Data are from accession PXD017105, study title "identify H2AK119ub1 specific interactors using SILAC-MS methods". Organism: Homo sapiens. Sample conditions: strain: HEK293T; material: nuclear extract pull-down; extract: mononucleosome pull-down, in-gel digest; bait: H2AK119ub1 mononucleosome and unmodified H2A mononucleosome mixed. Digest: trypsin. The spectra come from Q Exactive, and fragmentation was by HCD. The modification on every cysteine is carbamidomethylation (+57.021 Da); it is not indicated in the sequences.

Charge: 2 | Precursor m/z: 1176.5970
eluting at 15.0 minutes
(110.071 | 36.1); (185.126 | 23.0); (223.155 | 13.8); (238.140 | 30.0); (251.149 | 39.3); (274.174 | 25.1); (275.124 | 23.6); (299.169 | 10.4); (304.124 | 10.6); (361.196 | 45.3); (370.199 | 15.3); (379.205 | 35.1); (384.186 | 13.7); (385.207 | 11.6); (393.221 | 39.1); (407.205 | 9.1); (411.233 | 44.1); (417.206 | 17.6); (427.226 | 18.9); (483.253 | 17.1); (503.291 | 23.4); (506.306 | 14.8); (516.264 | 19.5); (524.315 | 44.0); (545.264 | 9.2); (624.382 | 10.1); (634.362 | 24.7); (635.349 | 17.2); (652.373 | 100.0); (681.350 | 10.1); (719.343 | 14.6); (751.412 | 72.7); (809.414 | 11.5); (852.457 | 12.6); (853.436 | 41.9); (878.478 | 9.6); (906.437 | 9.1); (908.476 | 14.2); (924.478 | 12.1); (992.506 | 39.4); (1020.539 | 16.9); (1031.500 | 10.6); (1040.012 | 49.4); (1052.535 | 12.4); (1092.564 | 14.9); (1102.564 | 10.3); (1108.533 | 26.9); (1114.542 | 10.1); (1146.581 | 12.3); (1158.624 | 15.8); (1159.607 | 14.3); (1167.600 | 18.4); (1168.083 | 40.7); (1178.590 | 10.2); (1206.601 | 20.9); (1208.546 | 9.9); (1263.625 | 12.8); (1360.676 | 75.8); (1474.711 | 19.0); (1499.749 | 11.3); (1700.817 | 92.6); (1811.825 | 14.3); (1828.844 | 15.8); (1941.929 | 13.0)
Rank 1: K(+8.01)HHLQPENPGPGGAAPSLEQNR(+10.01)
ID confidence: confident
Mods: a heavy SILAC label on K1 and a heavy SILAC label on R22
Chemical formula: C87[13C]12H156N28[15N]6O32
Monoisotopic mass: 2351.1850 Da
Precursor error: -2.3 ppm
Backbone bonds with an ion: 15 of 21
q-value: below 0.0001
Source protein: Ribosomal RNA processing protein 1 homolog B (RRP1B, Q14684)
Protein's organism: Homo sapiens
Ions assigned:
110.071,immonium H
185.126,y1
223.155,internal HL-28
251.149,internal HL
274.174,b2
275.124,internal HH
299.169,y2
379.205,internal HLQ
393.221,b3-18
411.233,b3
427.226,y3
506.306,b4-18
516.264,internal HHLQ
524.315,b4
624.382,a5
634.362,b5-18
635.349,b5-17
652.373,b5
853.436,y7
878.478,b7
924.478,y8
992.506,b8
1031.500,y20-17^2
1040.012,y20^2
1052.535,y10
1108.533,y21^2
1146.581,b10
1167.600,prec-18^2
1168.083,prec-17^2
1206.601,y12
1263.625,y13
1360.676,y14
1474.711,y15
1499.749,b15
1700.817,y17
1811.825,y18-17